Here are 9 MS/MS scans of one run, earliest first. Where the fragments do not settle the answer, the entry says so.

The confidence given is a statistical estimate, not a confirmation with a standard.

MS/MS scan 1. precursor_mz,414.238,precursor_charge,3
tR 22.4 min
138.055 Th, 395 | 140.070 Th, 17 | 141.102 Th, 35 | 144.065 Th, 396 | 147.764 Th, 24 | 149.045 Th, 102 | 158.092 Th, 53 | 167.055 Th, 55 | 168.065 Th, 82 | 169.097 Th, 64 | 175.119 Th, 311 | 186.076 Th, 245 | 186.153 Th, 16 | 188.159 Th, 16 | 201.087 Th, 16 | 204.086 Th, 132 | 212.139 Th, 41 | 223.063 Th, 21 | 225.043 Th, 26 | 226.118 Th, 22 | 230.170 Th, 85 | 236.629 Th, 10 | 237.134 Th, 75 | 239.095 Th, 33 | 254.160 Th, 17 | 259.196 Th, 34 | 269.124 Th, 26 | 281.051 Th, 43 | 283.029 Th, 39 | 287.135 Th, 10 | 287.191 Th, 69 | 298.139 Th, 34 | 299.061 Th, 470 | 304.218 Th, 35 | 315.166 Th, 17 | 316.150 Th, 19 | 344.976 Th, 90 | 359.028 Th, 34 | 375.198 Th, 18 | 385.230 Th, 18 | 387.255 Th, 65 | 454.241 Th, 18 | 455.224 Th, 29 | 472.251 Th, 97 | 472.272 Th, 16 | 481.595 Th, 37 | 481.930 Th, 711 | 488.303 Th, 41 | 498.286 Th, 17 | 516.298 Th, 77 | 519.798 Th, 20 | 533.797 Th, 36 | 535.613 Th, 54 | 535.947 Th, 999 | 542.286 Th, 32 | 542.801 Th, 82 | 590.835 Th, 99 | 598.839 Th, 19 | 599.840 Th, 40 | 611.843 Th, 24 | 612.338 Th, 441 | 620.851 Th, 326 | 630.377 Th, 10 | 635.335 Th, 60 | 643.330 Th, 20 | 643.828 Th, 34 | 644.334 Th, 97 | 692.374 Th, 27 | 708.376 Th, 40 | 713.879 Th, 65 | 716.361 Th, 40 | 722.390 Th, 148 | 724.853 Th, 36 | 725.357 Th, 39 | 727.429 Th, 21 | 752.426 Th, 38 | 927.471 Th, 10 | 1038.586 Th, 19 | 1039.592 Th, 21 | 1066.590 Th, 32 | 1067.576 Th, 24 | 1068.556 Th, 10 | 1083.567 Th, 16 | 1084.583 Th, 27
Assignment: [+229.1629]-GQTPRPAER
P(correct): 0.65
Identified fragments:
175.119	y1
375.198	y3
472.251	y4
236.629	y4^2
287.191	b1
516.298	b3
385.230	b5^2
1066.590	b8
533.797	b8^2
158.092	y1-NH3
287.135	y2-NH3
454.241	y4-H2O
455.224	y4-NH3
708.376	y6-NH3
498.286	b3-H2O
752.426	b5-NH3
259.196	a1
387.255	a2
488.303	a3
1038.586	a8
620.851	precursor^2
230.170	cleaved tag
1039.592	a8+i

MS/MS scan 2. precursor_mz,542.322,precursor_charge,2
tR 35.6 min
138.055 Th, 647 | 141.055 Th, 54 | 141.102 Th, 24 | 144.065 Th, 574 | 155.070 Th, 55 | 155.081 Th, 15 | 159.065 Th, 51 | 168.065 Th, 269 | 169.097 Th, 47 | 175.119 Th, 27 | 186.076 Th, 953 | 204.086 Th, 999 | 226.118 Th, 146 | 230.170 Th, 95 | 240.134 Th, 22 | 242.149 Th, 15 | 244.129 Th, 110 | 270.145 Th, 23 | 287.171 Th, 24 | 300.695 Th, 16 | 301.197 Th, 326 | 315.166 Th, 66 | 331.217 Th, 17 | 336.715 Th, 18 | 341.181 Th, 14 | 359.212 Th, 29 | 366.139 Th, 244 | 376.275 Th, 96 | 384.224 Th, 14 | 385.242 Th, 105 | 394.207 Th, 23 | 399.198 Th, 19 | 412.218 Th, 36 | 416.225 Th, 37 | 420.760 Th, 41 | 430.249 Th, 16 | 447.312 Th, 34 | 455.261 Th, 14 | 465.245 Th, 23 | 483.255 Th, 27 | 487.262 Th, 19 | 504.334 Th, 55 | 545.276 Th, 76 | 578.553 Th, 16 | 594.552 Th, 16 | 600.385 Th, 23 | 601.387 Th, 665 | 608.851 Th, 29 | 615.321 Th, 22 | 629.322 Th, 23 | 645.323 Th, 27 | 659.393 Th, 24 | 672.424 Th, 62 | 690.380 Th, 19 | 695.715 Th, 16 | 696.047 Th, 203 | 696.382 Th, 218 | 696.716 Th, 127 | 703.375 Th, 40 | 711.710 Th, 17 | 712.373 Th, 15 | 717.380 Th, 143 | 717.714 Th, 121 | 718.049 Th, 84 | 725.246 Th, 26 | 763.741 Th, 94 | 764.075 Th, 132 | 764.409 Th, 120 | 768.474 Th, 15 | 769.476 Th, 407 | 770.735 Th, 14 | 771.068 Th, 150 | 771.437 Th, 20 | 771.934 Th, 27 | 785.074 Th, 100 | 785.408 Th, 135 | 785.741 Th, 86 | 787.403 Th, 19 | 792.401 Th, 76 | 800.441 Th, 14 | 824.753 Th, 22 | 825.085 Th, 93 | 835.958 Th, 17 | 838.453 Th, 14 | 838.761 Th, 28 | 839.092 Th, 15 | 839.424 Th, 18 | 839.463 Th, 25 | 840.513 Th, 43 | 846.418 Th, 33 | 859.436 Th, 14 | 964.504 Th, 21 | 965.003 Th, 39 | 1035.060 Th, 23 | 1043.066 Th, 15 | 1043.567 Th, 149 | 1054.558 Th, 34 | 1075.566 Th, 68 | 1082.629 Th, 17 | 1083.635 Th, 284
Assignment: GSVAPAPGAK[+229.1629]
P(correct): 0.99
Elemental formula: C45[13C]4H83N12[15N]O14
Monoisotopic mass: 1082.6287 Da
Bonds covered: 7 of 9
Protein: Xyloside xylosyltransferase 1 (XXYLT1, Q8NBI6)
Location: 76-85
Identified fragments:
376.275	y1
447.312	y2
504.334	y3
601.387	y4
672.424	y5
336.715	y5^2
769.476	y6
385.242	y6^2
840.513	y7
420.760	y7^2
244.129	b3
315.166	b4
412.218	b5
483.255	b6
226.118	b3-H2O
394.207	b5-H2O
465.245	b6-H2O
287.171	a4
384.224	a5
455.261	a6
1083.635	precursor
230.170	cleaved tag

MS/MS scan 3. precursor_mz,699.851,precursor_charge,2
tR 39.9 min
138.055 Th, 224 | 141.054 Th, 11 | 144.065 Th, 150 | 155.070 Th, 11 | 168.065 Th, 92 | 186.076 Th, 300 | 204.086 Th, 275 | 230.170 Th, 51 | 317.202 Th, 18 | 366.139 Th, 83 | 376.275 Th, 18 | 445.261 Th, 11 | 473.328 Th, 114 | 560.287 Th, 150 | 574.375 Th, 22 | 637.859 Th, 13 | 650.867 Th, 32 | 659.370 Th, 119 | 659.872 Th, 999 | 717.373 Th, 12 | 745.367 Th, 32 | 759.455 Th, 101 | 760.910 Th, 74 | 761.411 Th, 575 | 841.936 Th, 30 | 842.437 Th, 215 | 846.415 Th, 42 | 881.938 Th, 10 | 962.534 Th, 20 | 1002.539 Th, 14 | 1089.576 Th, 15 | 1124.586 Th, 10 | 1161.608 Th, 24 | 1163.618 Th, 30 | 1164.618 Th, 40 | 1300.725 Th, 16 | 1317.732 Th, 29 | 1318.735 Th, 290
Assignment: [+229.1629]-SGADGQT[+79.9663]PK[+229.1629]
P(correct): 0.75
Identified fragments:
376.275	y1
473.328	y2
317.202	b1
445.261	b3
560.287	b4
745.367	b6
717.373	a6
650.867	precursor-H3PO4^2
230.170	cleaved tag

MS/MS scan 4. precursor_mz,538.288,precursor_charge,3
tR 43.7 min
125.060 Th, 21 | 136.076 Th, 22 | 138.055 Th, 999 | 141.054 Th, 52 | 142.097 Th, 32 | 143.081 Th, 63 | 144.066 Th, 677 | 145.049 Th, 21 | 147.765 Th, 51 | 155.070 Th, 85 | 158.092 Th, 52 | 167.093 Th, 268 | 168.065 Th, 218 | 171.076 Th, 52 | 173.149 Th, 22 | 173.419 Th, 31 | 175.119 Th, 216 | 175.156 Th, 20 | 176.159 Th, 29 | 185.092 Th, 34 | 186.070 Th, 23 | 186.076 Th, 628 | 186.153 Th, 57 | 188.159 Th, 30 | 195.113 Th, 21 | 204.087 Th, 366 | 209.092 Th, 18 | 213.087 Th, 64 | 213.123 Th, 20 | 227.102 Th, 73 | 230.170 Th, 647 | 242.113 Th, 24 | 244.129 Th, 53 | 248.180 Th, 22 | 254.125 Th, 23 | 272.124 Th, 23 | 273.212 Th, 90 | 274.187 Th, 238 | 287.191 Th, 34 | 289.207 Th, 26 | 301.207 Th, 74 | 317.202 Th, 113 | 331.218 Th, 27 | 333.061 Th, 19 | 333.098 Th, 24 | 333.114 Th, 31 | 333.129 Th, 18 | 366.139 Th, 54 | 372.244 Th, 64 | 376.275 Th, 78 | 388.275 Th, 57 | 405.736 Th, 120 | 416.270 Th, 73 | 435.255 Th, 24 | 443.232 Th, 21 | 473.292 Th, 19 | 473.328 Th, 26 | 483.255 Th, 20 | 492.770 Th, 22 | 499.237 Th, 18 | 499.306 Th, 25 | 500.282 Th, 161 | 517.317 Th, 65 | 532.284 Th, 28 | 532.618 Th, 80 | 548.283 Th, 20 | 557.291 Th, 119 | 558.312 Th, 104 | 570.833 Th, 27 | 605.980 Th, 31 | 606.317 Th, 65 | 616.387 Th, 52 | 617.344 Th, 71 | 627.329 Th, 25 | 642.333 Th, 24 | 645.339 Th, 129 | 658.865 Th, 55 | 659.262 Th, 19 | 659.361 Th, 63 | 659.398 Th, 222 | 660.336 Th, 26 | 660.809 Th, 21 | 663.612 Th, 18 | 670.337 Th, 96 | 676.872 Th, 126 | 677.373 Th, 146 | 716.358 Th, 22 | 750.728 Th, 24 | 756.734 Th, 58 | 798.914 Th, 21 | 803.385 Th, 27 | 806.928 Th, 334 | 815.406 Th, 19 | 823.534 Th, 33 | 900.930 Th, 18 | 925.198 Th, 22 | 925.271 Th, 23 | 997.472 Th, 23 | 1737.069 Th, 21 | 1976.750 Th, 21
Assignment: [+229.1629]-GSVTVHSSEPEVR
P(correct): 0.80
Identified fragments:
175.119	y1
274.187	y2
500.282	y4
716.358	y6
803.385	y7
287.191	b1
473.292	b3
405.736	b6^2
492.770	b8^2
557.291	b9^2
670.337	b11^2
158.092	y1-NH3
483.255	y4-NH3
548.283	b9-H2O^2
532.284	precursor-H2O^3
532.618	precursor-NH3^3
806.928	precursor^2
230.170	cleaved tag

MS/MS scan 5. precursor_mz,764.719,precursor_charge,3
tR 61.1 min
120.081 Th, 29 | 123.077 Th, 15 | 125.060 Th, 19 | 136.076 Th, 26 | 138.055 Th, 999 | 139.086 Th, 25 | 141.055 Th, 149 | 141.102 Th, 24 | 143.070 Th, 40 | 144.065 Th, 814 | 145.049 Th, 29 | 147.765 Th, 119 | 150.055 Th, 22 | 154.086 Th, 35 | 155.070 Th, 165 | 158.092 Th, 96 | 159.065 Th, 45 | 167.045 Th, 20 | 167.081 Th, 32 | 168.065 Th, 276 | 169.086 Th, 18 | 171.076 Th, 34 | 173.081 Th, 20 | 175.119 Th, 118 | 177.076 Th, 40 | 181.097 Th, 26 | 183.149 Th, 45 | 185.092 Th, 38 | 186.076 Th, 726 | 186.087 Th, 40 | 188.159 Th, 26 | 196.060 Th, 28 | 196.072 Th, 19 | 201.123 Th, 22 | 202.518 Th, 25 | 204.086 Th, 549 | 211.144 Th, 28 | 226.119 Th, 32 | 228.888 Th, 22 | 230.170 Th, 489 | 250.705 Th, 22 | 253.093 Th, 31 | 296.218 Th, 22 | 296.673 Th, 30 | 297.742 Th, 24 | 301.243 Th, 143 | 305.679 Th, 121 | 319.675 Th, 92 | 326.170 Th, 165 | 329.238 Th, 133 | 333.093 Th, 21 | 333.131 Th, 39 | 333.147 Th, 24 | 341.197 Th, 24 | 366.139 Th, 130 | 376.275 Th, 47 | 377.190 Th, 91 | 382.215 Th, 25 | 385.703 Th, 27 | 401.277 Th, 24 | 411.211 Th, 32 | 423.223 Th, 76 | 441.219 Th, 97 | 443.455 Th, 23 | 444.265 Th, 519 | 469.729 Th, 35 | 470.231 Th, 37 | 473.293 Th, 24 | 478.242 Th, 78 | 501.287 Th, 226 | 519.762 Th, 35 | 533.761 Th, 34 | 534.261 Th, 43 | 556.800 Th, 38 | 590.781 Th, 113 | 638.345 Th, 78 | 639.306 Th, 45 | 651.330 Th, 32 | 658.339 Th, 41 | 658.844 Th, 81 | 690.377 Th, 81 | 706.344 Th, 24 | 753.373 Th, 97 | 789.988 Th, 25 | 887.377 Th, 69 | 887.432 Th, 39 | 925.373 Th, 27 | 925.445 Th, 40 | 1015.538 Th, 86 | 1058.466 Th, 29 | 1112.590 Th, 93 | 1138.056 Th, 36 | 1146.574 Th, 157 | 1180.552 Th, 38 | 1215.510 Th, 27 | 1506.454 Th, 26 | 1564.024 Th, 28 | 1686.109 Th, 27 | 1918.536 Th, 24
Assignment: [+229.1629]-VN[+0.9840]GHDQGQNPPLDLETTAR
P(correct): 0.99
Elemental formula: C93[13C]4H155N28[15N]O35
Monoisotopic mass: 2291.1345 Da
Bonds covered: 12 of 18
Protein: N-acetylglucosamine-1-phosphotransferase subunits alpha/beta (GNPTAB, Q3T906)
Location: 797-815
Identified fragments:
175.119	y1
690.377	y6
1015.538	y9
1112.590	y10
556.800	y10^2
329.238	b1
444.265	b2
501.287	b3
638.345	b4
319.675	b4^2
753.373	b5
377.190	b5^2
441.219	b6^2
469.729	b7^2
533.761	b8^2
1180.552	b9
590.781	b9^2
639.306	b10^2
158.092	y1-NH3
887.432	y16-H2O^2
301.243	a1
473.293	a3
1146.574	precursor^2
326.170	internal PLD
423.223	internal PPLD
230.170	cleaved tag
470.231	b7^2+i
534.261	b8^2+i

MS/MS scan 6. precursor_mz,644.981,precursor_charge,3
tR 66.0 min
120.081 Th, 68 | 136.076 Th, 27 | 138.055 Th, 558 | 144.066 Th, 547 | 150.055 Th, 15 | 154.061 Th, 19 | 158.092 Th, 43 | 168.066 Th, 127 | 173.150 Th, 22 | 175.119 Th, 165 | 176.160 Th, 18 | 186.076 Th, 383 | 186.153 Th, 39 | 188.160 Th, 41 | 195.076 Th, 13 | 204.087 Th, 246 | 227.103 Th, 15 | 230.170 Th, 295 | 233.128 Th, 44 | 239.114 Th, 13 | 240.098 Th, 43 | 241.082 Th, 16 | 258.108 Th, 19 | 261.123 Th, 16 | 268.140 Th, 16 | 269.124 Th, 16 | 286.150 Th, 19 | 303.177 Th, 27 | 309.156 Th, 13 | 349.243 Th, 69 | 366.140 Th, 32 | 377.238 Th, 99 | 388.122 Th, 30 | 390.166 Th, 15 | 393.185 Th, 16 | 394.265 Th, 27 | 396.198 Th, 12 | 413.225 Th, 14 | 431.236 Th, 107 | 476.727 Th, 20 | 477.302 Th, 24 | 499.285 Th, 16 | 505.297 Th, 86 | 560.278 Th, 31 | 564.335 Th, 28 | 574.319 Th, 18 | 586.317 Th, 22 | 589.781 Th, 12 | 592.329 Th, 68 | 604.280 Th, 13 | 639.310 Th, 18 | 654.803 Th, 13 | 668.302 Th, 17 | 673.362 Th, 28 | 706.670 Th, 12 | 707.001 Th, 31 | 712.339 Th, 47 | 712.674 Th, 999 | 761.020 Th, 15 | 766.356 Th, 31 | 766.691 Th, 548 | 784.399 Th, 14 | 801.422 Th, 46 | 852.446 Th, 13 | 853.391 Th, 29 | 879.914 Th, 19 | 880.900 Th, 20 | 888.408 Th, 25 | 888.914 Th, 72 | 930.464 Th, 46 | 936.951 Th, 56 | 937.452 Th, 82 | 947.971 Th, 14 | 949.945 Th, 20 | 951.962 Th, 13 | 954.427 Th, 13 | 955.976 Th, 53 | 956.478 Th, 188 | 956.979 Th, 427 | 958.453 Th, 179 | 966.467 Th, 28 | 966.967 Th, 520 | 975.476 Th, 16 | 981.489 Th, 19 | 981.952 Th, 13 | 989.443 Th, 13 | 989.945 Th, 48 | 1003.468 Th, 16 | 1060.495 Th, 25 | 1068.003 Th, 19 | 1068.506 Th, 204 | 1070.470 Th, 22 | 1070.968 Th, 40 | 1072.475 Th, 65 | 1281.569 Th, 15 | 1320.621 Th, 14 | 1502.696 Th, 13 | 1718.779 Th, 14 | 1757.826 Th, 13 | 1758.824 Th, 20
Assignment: [+229.1629]-FQSPYEEQLEQQR plus a sodium ion in place of a proton (+21.982 Da), site not determined
P(correct): 0.40
Identified fragments:
175.119	y1
303.177	y2
431.236	y3
560.278	y4
673.362	y5
801.422	y6
930.464	y7
377.238	b1
505.297	b2
592.329	b3
852.446	b5
1003.468	b6
1502.696	b10
1758.824	b12
158.092	y1-NH3
286.150	y2-NH3
413.225	y3-H2O
784.399	y6-NH3
574.319	b3-H2O
349.243	a1
477.302	a2
564.335	a3
975.476	a6
639.310	precursor-NH3^3
966.967	precursor^2
120.081	immonium F
136.076	immonium Y
230.170	cleaved tag

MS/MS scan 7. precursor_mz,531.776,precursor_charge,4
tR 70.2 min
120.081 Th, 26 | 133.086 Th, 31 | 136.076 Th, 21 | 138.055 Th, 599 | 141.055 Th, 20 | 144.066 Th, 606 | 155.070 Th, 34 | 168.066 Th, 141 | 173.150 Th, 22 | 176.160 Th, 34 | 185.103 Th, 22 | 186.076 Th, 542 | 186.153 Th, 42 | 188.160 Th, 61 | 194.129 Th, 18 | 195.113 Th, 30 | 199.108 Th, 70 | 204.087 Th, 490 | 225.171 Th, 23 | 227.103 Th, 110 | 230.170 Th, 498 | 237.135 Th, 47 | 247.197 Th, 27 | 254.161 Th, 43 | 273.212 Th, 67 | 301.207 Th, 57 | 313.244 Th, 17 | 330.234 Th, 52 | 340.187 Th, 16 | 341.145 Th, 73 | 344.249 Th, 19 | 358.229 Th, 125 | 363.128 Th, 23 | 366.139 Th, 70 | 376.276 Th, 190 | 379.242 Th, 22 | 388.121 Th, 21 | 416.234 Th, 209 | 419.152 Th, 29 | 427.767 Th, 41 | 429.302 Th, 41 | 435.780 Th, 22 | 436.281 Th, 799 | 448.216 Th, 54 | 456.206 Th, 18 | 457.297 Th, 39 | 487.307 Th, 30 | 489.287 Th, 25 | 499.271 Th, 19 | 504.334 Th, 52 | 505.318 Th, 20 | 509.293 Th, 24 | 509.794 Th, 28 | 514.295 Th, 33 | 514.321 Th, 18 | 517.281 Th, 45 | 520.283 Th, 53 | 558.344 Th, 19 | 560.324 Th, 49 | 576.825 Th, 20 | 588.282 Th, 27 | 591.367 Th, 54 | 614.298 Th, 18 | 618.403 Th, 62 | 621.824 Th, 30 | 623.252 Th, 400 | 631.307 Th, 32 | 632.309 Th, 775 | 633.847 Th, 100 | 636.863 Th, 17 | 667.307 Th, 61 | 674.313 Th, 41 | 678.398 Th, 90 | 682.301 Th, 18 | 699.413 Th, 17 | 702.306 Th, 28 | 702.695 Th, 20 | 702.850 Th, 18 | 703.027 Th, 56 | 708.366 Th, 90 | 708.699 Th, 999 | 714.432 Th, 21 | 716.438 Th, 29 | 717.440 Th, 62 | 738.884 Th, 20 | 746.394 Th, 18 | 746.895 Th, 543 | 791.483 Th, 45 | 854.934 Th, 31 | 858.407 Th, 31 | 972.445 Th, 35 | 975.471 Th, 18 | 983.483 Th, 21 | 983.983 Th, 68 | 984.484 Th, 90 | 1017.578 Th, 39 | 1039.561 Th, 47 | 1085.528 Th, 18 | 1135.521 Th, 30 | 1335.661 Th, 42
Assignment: [+229.1629]-ADTDPENLPEISSQK[+229.1629] and a sodium ion in place of a proton (+21.982 Da), position not fixed by the fragments
P(correct): 0.90
Protein: Endoplasmic reticulum mannosyl-oligosaccharide 1,2-alpha-mannosidase (MAN1B1, Q9UKM7)
Location: 142-156
Identified fragments:
376.276	y1
504.334	y2
591.367	y3
678.398	y4
791.483	y5
1039.561	y7
520.283	y7^2
576.825	y8^2
633.847	y9^2
746.895	y11^2
854.934	y13^2
301.207	b1
416.234	b2
517.281	b3
632.309	b4
858.407	b6
972.445	b7
1085.528	b8
487.307	y2-NH3
499.271	b3-H2O
614.298	b4-H2O
273.212	a1
489.287	a3
708.699	precursor^3
341.145	internal PEN
702.306	internal PENLPE[+21.9819]
230.170	cleaved tag

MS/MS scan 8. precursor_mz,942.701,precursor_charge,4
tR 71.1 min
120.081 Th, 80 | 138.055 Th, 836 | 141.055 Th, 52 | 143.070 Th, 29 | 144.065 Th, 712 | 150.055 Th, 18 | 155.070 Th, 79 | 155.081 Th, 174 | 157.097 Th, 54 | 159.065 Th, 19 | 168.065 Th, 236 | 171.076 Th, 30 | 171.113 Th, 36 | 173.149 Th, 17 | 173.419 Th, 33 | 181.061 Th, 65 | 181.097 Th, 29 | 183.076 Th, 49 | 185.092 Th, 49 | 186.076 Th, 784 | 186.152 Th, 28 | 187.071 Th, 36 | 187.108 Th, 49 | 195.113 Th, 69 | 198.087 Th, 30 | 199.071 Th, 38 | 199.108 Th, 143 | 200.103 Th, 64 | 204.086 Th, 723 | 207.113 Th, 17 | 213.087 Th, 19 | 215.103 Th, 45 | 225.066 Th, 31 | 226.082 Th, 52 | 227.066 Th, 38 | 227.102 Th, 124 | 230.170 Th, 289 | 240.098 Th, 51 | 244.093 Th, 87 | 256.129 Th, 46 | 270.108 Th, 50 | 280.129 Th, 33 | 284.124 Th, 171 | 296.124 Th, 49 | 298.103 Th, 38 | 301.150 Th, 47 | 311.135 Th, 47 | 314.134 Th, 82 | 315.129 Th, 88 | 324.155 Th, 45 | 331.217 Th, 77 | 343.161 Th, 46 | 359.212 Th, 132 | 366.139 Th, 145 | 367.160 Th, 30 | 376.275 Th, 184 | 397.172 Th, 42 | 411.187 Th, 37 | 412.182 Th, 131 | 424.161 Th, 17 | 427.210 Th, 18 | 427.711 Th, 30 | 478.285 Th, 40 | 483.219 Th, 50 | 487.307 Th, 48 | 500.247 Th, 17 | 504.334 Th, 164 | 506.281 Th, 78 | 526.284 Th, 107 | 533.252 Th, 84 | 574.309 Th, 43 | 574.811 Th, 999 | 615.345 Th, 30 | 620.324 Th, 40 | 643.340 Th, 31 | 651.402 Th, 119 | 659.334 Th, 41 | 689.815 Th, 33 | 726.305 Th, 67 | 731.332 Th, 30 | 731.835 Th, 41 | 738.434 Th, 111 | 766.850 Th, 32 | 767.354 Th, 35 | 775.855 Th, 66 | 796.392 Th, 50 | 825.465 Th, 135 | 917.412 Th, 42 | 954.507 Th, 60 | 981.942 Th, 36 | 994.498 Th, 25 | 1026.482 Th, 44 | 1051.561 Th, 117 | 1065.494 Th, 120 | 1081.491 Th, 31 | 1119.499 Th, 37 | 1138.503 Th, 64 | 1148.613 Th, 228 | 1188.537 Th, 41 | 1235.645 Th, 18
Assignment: [+229.1629]-EFH[+15.9949]HGPDPTDTAPGEQAQDVASSPPESSFQK[+229.1629]
P(correct): 0.50
Runners-up: [+229.1629]-EFHH[+15.9949]GPDPTDTAPGEQAQDVASSPPESSFQK[+229.1629] (prob. 0.25)
The site of the modification is ambiguous.
Identified fragments (first sequence):
376.275	y1
504.334	y2
651.402	y3
738.434	y4
825.465	y5
954.507	y6
1051.561	y7
526.284	y7^2
1148.613	y8
574.811	y8^2
1235.645	y9
359.212	b1
506.281	b2
659.334	b3
796.392	b4
427.210	b5^2
1065.494	b7
533.252	b7^2
689.815	b10^2
775.855	b12^2
917.412	b15^2
1138.503	b19^2
487.307	y2-NH3
731.332	b11-H2O^2
766.850	b12-H2O^2
331.217	a1
478.285	a2
270.108	internal GPD
284.124	internal PGE
296.124	internal DPT-H2O
314.134	internal DPT
315.129	internal GEQ
324.155	internal PPE
343.161	internal QDV
367.160	internal GPDP
411.187	internal PDPT
412.182	internal PGEQ
483.219	internal PGEQA
120.081	immonium F
230.170	cleaved tag
731.835	b11-H2O^2+i
767.354	b12-H2O^2+i

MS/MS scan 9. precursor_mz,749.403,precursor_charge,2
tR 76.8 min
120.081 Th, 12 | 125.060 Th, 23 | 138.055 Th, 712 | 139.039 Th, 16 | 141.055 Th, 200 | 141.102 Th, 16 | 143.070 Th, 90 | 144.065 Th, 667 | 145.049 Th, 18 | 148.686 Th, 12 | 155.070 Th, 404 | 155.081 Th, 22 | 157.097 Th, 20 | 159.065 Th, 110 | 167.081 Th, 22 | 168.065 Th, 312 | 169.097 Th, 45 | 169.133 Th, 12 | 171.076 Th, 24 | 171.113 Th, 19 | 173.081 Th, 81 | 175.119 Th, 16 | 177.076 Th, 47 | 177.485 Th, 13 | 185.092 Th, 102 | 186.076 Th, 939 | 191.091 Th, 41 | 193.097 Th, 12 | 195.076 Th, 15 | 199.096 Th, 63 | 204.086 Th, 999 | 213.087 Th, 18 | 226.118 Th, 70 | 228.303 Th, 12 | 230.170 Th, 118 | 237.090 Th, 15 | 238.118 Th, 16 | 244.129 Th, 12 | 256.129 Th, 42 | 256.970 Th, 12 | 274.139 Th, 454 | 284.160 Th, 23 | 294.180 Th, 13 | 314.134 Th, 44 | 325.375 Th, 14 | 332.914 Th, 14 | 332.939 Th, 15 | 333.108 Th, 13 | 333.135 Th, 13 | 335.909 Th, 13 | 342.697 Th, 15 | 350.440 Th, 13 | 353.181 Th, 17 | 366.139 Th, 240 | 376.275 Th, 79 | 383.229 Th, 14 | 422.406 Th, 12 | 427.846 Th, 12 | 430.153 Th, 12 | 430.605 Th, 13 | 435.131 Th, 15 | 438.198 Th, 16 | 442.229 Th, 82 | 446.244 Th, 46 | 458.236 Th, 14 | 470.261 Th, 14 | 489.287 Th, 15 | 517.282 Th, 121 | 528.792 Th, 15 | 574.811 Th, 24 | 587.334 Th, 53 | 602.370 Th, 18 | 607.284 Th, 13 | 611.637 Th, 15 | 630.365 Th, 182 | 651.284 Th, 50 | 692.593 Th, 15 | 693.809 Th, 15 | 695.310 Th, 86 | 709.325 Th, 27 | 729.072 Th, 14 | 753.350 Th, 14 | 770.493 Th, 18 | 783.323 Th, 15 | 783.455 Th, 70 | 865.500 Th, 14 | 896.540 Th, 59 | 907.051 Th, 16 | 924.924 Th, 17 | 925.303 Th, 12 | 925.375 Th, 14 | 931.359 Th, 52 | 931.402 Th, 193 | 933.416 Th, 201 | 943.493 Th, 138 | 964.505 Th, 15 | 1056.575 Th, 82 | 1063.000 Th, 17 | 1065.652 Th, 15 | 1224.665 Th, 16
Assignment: [+229.1629]-SEALPTDLPAPSA
P(correct): 0.50
Identified fragments:
274.139	y3
442.229	y5
446.244	b2
517.282	b3
630.365	b4
943.493	b7
1056.575	b8
1224.665	b10
256.129	y3-H2O
489.287	a3
602.370	a4
230.170	cleaved tag

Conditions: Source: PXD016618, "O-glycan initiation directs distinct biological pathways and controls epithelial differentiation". Organism(s): Homo sapiens. Sample conditions: run type: fraction series; strain: HaCaT; material: keratinocyte cell line; extract: Jacalin lectin enriched desialylated O-glycopeptides; method: TMT10plex, Orbitrap Fusion, HCD/ETD; mixed conditions: wild type, GALNT1 knockout, GALNT2 knockout, GALNT3 knockout (three clones each); fraction: high pH fraction 2. Proteins were proteolysed with trypsin.